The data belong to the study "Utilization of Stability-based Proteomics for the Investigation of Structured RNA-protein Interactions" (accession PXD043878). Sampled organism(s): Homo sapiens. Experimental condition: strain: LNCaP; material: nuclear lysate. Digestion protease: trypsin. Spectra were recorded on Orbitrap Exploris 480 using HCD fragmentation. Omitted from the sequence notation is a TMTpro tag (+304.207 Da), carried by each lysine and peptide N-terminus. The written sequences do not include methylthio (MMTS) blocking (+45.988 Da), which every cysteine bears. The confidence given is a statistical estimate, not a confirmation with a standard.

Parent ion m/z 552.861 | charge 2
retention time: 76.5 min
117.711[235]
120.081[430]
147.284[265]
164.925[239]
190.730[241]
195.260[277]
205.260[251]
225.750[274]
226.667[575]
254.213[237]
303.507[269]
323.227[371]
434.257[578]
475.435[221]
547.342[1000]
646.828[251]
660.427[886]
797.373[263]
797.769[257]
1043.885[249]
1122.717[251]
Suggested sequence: EILITVL
How sure: tentative, 60%
Also possible: EIILTVI [speculative, 10%]
The I/L forms fit the peaks equally well.
Observed mass: 1103.707 Da
Peak labels for the first candidate: b1 +E (434.257), b2 +I (547.342), b3 +L (660.427)